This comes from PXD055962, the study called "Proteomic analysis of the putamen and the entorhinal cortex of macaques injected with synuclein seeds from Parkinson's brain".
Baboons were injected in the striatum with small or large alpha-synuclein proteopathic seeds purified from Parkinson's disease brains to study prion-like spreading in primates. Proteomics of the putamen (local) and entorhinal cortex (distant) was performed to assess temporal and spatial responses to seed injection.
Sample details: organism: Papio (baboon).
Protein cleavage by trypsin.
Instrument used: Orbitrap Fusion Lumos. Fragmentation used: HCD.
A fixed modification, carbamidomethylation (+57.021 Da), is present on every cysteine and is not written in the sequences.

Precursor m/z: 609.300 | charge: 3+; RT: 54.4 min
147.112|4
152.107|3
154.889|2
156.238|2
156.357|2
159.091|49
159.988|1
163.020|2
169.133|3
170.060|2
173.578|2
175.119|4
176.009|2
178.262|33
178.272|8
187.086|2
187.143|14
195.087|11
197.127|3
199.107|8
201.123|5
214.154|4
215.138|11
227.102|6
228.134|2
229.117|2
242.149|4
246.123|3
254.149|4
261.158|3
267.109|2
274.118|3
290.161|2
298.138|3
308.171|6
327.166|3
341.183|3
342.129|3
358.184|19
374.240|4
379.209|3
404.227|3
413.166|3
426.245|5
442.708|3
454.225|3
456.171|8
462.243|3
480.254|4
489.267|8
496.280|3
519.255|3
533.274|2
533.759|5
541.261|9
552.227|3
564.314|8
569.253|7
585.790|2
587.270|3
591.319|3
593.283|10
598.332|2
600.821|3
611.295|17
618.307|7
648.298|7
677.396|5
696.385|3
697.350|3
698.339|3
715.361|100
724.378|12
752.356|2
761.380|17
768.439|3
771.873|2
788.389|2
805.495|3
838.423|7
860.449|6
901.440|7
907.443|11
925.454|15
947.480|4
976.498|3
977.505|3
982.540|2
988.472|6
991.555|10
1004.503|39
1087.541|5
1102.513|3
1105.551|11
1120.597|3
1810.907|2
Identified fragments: 147.112 = y1 | 374.240 = y3 | 489.267 = y4 | 618.307 = y5 | 715.361 = y6 | 358.184 = y6++ | 901.440 = y7 | 988.472 = y8 | 1102.513 = y9 | 195.087 = b2 | 308.171 = b3 | 379.209 = b4 | 480.254 = b5 | 611.295 = b6 | 724.378 = b7 | 838.423 = b8 | 925.454 = b9 | 697.350 = y6-H2O | 698.339 = y6-NH3 | 442.708 = y7-NH3++ | 290.161 = b3-H2O | 462.243 = b5-H2O | 593.283 = b6-H2O | 907.443 = b9-H2O | 454.225 = b9-H2O++ | 696.385 = a7 | 199.107 = PE-CO internal | 227.102 = PE internal | 228.134 = LN internal | 246.123 = SW-CO internal | 274.118 = SW internal | 342.129 = PED internal | 456.171 = PEDN internal | 569.253 = PEDNI internal | 159.091 = immonium W
Interpretation: GHLATMLNSWPEDNIK (99%)
Calculated mass: 1824.8829 Da; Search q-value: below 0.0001; Observed mass: 1824.878 Da; Residues the ladder does not order: G1-H2, N14-I15
Likely also present: LTGSVLEDAWK, charge 2, m/z 609.82; its peaks: 215.138 = b2 | 404.227 = y3 | 519.255 = y4 | 648.298 = y5 | 761.380 = y6 | 860.449 = y7 | 947.480 = y8 | 1004.503 = y9 | 1105.551 = y10